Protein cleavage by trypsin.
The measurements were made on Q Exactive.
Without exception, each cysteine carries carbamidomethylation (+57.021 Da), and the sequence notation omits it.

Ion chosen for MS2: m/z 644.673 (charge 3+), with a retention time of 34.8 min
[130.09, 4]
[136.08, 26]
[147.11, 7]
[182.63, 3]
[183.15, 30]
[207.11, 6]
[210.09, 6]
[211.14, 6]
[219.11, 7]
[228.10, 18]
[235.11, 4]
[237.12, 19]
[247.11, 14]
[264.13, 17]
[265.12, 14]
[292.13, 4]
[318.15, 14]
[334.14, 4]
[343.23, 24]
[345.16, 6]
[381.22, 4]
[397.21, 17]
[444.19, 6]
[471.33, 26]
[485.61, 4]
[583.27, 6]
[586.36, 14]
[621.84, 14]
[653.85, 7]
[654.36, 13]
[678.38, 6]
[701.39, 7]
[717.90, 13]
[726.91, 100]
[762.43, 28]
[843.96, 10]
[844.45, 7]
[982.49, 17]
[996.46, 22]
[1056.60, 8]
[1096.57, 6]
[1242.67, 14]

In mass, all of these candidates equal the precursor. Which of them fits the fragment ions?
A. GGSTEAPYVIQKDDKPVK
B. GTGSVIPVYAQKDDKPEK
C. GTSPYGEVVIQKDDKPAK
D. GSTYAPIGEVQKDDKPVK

Result: D, GSTYAPIGEVQKDDKPVK.

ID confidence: almost certain
Annotated peaks: 726.91 [y13^2], 183.15 [int. PI-CO], 762.43 [y14^2], 471.33 [y4], 136.08 [immonium Y], 343.23 [y3], 237.12 [int. TY-CO], 228.10 [b3-H2O], 397.21 [int. PIGE], 1242.67 [y11], 247.11 [int. TY-H2O], 621.84 [y11^2], 265.12 [int. TY], 586.36 [y5], 717.90 [y13-H2O^2], 843.96 [y15^2], 1056.60 [y9], 147.11 [y1], 701.39 [y6], 207.11 [int. YA-CO], 678.38 [y12^2], 211.14 [int. PI], 130.09 [y1-NH3], 235.11 [int. YA]